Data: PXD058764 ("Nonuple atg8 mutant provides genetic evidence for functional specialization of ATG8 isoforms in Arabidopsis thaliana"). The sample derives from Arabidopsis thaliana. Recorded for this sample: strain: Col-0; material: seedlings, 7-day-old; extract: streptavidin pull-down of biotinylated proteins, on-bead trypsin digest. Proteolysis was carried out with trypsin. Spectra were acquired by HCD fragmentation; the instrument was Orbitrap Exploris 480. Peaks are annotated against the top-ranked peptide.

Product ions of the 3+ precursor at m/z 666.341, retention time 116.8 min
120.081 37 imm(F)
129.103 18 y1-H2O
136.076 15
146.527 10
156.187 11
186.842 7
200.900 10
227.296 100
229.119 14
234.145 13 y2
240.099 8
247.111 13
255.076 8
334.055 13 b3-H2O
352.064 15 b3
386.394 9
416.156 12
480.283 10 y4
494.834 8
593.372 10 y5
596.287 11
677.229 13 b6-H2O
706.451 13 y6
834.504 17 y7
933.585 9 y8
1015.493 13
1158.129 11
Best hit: C[+45.9877]SDLTELQQVQILFVSK 0.90
Formula: C87H145N21O28S2
Calculated monoisotopic mass: 1996.0009 Da
Cleavages seen: 7 of 16
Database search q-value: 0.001
Measured neutral mass: 1996.001 Da
Residues whose order the peaks leave open: C1-D3, L4-Q9, F14-V15, S16-K17